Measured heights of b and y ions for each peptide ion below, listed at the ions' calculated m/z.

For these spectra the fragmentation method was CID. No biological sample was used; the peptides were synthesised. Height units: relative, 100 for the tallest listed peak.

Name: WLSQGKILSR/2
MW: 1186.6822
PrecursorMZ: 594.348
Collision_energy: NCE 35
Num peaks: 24
175.119 23 y1
262.151 12 y2
300.171 13 b2
337.221 4 y6^2+
375.235 17 y3
387.203 21 b3
401.251 10 y7^2+
407.235 5 b7^2+
444.767 83 y8^2+
463.777 12 b8^2+
488.319 33 y4
501.309 38 y9^2+
507.293 14 b9^2+
515.261 25 b4
572.283 100 b5
616.414 14 y5
673.436 36 y6
700.378 13 b6
801.494 36 y7
813.462 16 b7
888.526 90 y8
926.546 15 b8
1001.610 4 y9
1013.578 46 b9

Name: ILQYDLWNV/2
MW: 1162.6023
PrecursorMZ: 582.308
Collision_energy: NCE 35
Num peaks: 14
227.175 5 b2
232.129 47 y2
355.234 23 b3
418.208 100 y3
518.297 37 b4
531.293 45 y4
633.324 51 b5
646.320 21 y5
746.408 92 b6
809.383 28 y6
932.488 85 b7
937.441 8 y7
1046.531 56 b8
1050.526 2 y8

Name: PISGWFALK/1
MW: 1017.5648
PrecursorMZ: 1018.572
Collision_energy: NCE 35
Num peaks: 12
298.176 3 b3
331.234 7 y3
355.198 4 b4
478.302 41 y4
541.277 18 b5
664.382 9 y5
688.345 33 b6
721.403 21 y6
759.382 89 b7
808.435 45 y7
872.466 100 b8
921.519 7 y8

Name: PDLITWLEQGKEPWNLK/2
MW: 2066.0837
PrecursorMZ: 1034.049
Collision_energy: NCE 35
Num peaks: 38
326.171 13 b3
374.240 7 y3
439.255 12 b4
486.269 2 y8^2+
540.303 8 b5
550.298 2 y9^2+
560.319 4 y4
641.346 4 b11^2+
657.372 100 y5
671.362 3 y11^2+
705.867 1 b12^2+
726.382 20 b6
754.393 2 b13^2+
764.401 11 y12^2+
786.414 25 y6
814.925 26 y13^2+
839.466 18 b7
847.433 2 b14^2+
871.467 15 y14^2+
904.454 12 b15^2+
914.509 13 y7
968.509 20 b8
971.531 51 y8
985.523 9 y16^2+
1096.567 16 b9
1099.589 19 y9
1153.589 7 b10
1228.632 54 y10
1281.684 26 b11
1341.716 50 y11
1410.726 81 b12
1507.779 2 b13
1527.795 24 y12
1628.843 25 y13
1693.858 7 b14
1741.927 2 y14
1807.901 4 b15
1920.985 1 b16

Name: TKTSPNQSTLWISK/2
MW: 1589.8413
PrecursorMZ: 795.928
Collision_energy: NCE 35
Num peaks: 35
230.150 9 b2
234.145 9 y2
331.198 11 b3
347.229 18 y3
379.196 1 b7^2+
417.740 1 y7^2+
418.230 18 b4
422.712 1 b8^2+
473.235 1 b9^2+
515.282 2 b5
533.308 31 y4
538.790 1 y9^2+
587.317 16 y10^2+
622.817 4 b11^2+
629.325 6 b6
630.833 5 y11^2+
646.392 12 y5
681.357 9 y12^2+
722.875 5 b13^2+
745.404 7 y13^2+
747.440 13 y6
757.384 10 b7
834.472 21 y7
844.416 5 b8
945.464 9 b9
962.531 9 y8
1058.548 26 b10
1076.573 10 y9
1173.626 100 y10
1244.627 27 b11
1260.658 65 y11
1357.711 41 b12
1361.706 91 y12
1444.743 9 b13
1489.801 1 y13

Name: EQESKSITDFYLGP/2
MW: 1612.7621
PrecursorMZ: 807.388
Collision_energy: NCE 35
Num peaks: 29
258.108 2 b2
286.176 16 y3
387.151 5 b3
449.239 24 y4
452.225 1 b8^2+
474.183 4 b4
583.272 4 b10^2+
596.308 37 y5
602.278 9 b5
614.316 3 y11^2+
664.804 16 b11^2+
678.838 3 y12^2+
689.310 7 b6
711.335 17 y6
721.346 61 b12^2+
749.857 100 b13^2+
802.394 1 b7
812.383 1 y7
903.442 18 b8
925.467 6 y8
1012.499 11 y9
1018.469 31 b9
1140.594 3 y10
1165.537 34 b10
1227.626 8 y11
1328.600 39 b11
1356.668 5 y12
1441.685 45 b12
1498.706 13 b13

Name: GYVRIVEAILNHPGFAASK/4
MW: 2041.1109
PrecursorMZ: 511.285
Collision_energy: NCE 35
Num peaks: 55
147.113 1 y1
221.092 6 b2
234.145 3 y2
262.147 6 y5^2+
272.145 1 y8^3+
290.658 1 y6^2+
295.176 4 b5^2+
305.182 9 y3
310.159 3 y9^3+
320.160 4 b3
339.184 4 y7^2+
344.711 24 b6^2+
376.219 6 y4
385.549 11 y11^3+
407.714 5 y8^2+
409.228 27 y12^3+
409.232 27 b7^2+
444.751 27 b8^2+
452.242 11 y13^3+
464.735 46 y9^2+
476.262 18 b4
485.265 8 y14^3+
488.277 15 b13^3+
501.293 39 b9^2+
521.277 60 y10^2+
523.287 3 y5
556.307 5 b15^3+
557.835 11 b10^2+
574.993 21 y16^3+
577.819 22 y11^2+
579.986 6 b16^3+
580.309 6 y6
589.346 11 b5
603.665 6 b17^3+
608.016 100 y17^3+
613.338 33 y12^2+
614.856 14 b11^2+
632.676 12 b18^3+
662.370 8 y18^3+
677.859 58 y13^2+
683.385 6 b12^2+
688.414 11 b6
727.394 4 y14^2+
760.423 3 b14^2+
783.936 2 y15^2+
814.421 2 y8
817.457 6 b7
861.986 1 y16^2+
869.475 1 b16^2+
888.494 9 b8
911.520 1 y17^2+
928.464 1 y9
1001.578 1 b9
1154.632 1 y11
1228.705 1 b11

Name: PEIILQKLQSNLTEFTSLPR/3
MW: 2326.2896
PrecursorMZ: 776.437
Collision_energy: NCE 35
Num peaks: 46
227.103 11 b2
272.172 24 y2
287.171 2 y5^2+
340.187 25 b3
360.706 3 y6^2+
385.256 21 y3
411.758 3 b7^2+
425.227 13 y7^2+
453.271 25 b4
468.300 7 b8^2+
472.288 36 y4
475.751 6 y8^2+
532.293 8 y9^2+
532.329 8 b9^2+
566.355 21 b5
573.336 45 y5
589.314 4 y10^2+
632.830 20 y11^2+
632.867 20 b11^2+
689.409 61 b12^2+
694.413 54 b6
696.859 11 y12^2+
720.404 66 y6
739.932 35 b13^2+
753.402 16 y13^2+
817.449 27 y14^2+
822.508 14 b7
849.446 54 y7
881.478 41 y15^2+
935.592 20 b8
938.020 62 y16^2+
950.494 99 y8
994.562 61 y17^2+
1051.104 100 y18^2+
1063.578 36 y9
1063.651 36 b9
1115.626 12 y19^2+
1150.683 5 b10
1177.621 10 y10
1264.653 13 y11
1264.726 13 b11
1377.810 4 b12
1392.712 2 y12
1505.796 2 y13
1607.900 1 b14
1633.891 1 y14

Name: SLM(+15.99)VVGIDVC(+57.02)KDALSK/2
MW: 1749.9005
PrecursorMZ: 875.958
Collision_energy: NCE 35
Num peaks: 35
347.229 4 y3
348.159 15 b3
418.266 11 y4
447.227 16 b4
460.747 4 y8^2+
518.261 6 y9^2+
533.293 8 y5
546.296 10 b5
603.313 10 y11^2+
603.317 10 b6
652.848 7 y12^2+
661.388 6 y6
667.328 3 b12^2+
702.382 9 y13^2+
702.847 9 b13^2+
716.401 13 b7
775.899 29 y14^2+
802.905 6 b15^2+
821.419 20 y7
831.428 13 b8
832.442 14 y15^2+
920.487 30 y8
930.496 4 b9
1035.514 52 y9
1090.527 3 b10
1148.598 17 y10
1205.620 100 y11
1218.622 6 b11
1304.688 33 y12
1333.649 16 b12
1403.756 9 y13
1404.686 11 b13
1517.770 14 b14
1550.792 1 y14
1604.802 5 b15

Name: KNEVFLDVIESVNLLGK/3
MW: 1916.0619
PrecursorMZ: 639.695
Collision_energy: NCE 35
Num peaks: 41
204.134 52 y2
236.132 1 b4^2+
243.145 10 b2
309.666 2 b5^2+
317.218 18 y3
366.208 5 b6^2+
372.188 4 b3
423.721 10 b7^2+
430.248 36 y8^2+
430.302 36 y4
471.256 31 b4
473.256 65 b8^2+
486.790 34 y9^2+
529.798 45 b9^2+
536.324 7 y10^2+
544.345 62 y5
593.838 4 y11^2+
594.319 71 b10^2+
618.325 26 b5
650.380 1 y12^2+
687.369 20 b12^2+
723.914 1 y13^2+
730.446 83 y7
731.409 56 b6
744.391 39 b13^2+
773.448 8 y14^2+
800.933 83 b14^2+
837.969 27 y15^2+
846.436 40 b7
859.488 100 y8
885.985 29 b16^2+
894.991 7 y16^2+
945.504 66 b8
972.572 23 y9
1058.588 13 b9
1071.641 1 y10
1186.668 1 y11
1187.631 1 b10
1274.663 1 b11
1373.731 1 b12
1600.858 1 b14

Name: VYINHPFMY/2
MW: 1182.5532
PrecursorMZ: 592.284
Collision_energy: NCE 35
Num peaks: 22
182.081 20 y1
263.139 34 b2
313.122 17 y2
314.166 2 b5^2+
362.692 1 b6^2+
376.223 9 b3
404.676 1 y6^2+
436.227 6 b7^2+
460.190 1 y3
461.218 6 y7^2+
490.266 3 b4
501.747 41 b8^2+
542.750 8 y8^2+
557.243 32 y4
627.325 29 b5
694.302 8 y5
724.378 2 b6
808.345 35 y6
871.446 38 b7
921.429 100 y7
1002.487 92 b8
1084.492 9 y8

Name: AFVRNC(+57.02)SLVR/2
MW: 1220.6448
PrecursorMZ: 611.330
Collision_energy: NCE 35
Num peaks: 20
175.119 19 y1
219.113 18 b2
274.187 10 y2
318.181 8 b3
387.271 12 y3
418.198 6 b7^2+
452.743 15 y7^2+
474.282 43 b4
474.303 43 y4
502.277 12 y8^2+
524.274 6 b9^2+
588.325 19 b5
634.334 27 y5
748.356 71 b6
748.377 71 y6
835.388 19 b7
904.478 4 y7
948.472 55 b8
1003.547 3 y8
1047.540 100 b9

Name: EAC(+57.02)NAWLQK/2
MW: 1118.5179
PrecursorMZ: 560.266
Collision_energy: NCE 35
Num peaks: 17
201.087 2 b2
275.171 29 y2
361.118 4 b3
380.211 1 y6^2+
388.255 60 y3
460.226 28 y7^2+
475.161 5 b4
495.745 3 y8^2+
546.198 11 b5
574.335 100 y4
645.372 25 y5
732.277 5 b6
759.415 29 y6
845.361 9 b7
919.445 14 y7
973.420 11 b8
990.483 1 y8